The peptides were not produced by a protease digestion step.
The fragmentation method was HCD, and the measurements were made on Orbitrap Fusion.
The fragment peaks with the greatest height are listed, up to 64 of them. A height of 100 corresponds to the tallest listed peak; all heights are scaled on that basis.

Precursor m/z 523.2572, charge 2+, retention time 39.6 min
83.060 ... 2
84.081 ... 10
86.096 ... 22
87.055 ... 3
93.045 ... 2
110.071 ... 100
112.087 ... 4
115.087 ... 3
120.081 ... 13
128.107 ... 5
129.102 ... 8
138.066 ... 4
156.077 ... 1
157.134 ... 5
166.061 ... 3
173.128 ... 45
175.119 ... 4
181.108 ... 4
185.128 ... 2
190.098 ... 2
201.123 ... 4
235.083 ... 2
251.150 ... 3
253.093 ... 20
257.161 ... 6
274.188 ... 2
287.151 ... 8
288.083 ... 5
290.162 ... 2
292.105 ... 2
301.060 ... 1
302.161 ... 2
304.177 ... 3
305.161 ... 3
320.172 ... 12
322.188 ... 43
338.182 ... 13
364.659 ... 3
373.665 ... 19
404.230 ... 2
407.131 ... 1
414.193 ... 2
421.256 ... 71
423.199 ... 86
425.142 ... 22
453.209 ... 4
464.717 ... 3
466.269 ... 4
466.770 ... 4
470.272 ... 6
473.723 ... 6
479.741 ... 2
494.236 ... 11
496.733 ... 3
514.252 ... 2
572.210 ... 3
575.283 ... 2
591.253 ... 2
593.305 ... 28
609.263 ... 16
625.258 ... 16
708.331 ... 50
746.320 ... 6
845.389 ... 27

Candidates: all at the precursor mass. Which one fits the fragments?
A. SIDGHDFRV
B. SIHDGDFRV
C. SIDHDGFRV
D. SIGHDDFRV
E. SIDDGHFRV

The peptide is SIHDGDFRV (B). Ion types: b and y; matched: 8 for A, 12 for B, 10 for C, 8 for D and 8 for E.

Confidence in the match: 0.99
Matched peaks: imm H = 110.071 | y7^2 = 423.199 | y3 = 421.256 | y6 = 708.331 | a2 = 173.128 | y5 = 593.305 | y7 = 845.389 | internal HDGD = 425.142 | imm L/I = 86.096 | internal HD = 253.093 | b6 = 625.258 | b3 = 338.182 | imm F = 120.081 | b3-H2O = 320.172 | y2-NH3 = 257.161 | internal DGD = 288.083 | b2 = 201.123 | b4 = 453.209 | imm R-NH3 = 112.087 | internal IH = 251.150 | b8^2 = 464.717 | internal FR = 304.177 | y8^2 = 479.741 | y2 = 274.188 | p-H2O^2 = 514.252 | y3-NH3 = 404.230 | y7-H2O^2 = 414.193